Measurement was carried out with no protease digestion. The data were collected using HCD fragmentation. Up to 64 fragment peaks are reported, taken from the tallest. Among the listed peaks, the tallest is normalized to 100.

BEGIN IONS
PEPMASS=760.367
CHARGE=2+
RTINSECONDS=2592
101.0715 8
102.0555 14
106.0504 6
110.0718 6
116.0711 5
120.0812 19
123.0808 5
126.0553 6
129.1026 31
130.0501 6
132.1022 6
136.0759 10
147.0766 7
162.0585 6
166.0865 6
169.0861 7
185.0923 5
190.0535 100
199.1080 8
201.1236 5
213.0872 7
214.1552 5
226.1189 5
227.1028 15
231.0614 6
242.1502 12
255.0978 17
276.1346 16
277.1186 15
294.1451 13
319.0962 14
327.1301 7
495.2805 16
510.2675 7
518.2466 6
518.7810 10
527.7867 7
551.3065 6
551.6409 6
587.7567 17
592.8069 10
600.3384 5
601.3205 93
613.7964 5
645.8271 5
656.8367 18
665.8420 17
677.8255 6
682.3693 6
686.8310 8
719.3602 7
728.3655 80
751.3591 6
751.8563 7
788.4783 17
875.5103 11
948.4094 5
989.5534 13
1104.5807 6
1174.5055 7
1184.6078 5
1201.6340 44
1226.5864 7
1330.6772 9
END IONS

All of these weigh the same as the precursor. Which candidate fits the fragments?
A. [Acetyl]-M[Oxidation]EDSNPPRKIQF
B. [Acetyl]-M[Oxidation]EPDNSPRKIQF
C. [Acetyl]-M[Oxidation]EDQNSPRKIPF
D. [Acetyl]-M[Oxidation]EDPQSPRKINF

The answer is B.

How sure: secure
Peak annotations:
  190.0535 b(1)
  601.3205 y(10)++
  728.3655 prec-CH4SO++
  1201.6340 y(10)
  120.0812 imm F
  656.8367 y(11)-H2O++
  788.4783 y(6)
  665.8420 y(11)++
  255.0978 b(2)-CH4SO
  276.1346 y(2)-H2O
  495.2805 y(8)++
  277.1186 y(2)-NH3
  227.1028 internal EP
  102.0555 imm E
  319.0962 b(2)
  989.5534 y(8)
  294.1451 y(2)
  242.1502 internal IQ
  875.5103 y(7)
  592.8069 y(10)-NH3++
  1330.6772 y(11)
  199.1080 internal EP-CO
  101.0715 imm Q
  213.0872 internal PD
  327.1301 internal PDN
  1226.5864 b(10)
  751.8563 prec-NH3++
  751.3591 prec-H2O++
  162.0585 a(1)
  1104.5807 y(9)
  677.8255 b(11)++
  166.0865 y(1)
  613.7964 b(10)++
  214.1552 internal IQ-CO
  1184.6078 y(10)-NH3
  185.0923 internal SP